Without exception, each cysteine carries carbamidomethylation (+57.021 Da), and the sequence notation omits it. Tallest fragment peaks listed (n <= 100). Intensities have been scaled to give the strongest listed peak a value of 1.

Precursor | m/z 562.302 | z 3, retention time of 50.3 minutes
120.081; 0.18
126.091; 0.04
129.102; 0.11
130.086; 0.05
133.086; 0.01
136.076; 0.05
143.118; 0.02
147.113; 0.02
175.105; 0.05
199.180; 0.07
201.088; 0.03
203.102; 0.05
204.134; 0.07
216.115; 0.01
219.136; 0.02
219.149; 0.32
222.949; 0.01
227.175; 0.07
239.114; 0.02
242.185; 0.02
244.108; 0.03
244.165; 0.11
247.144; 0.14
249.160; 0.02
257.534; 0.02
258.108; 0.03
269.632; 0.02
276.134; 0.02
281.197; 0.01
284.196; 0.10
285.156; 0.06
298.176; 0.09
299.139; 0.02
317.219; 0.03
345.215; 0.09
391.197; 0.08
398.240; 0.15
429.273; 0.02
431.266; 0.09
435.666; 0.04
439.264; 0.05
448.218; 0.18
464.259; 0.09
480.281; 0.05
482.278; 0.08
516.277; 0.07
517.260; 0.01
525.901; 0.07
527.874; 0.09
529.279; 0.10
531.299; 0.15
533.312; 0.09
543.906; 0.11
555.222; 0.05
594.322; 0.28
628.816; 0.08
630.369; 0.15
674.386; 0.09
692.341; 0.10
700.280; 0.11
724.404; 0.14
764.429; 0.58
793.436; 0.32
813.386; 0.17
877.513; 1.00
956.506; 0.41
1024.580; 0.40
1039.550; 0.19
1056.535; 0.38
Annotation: 120.08 imm F | 129.10 y1-18 | 130.09 y1-17 | 147.11 y1 | 175.11 a2 | 203.10 b2 | 244.17 y2 | 298.18 y5^2+ | 345.22 y3 | 429.27 b4 | 464.26 y4-18 | 482.28 y4 | 628.82 y11^2+ | 724.40 y6 | 1056.54 y9
Assignment: TTLLAEGFQEIHTPK (confidence 99%)
Mods: none | Calculated monoisotopic mass: 1683.8832 Da | Matched intensity: 19% | Backbone bonds with an ion: 9 of 14 | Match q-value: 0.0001 | Protein: aspartate--tRNA ligase (CHLRE_06g279150v5, A8J1X8) | Position in protein: 253-267 | Organism: Chlamydomonas reinhardtii | Precursor neutral mass: 1683.884 Da

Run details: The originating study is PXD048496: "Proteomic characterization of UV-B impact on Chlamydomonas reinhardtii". Source organism: Chlamydomonas reinhardtii. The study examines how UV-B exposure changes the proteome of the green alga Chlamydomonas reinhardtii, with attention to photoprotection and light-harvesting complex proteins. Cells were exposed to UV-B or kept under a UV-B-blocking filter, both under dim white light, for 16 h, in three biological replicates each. Sample details: material: cells, membrane-enriched pellet; treatment: UV-B; time: 16 h; medium: High Salt Medium. The protease here was trypsin. Acquired on Q Exactive HF.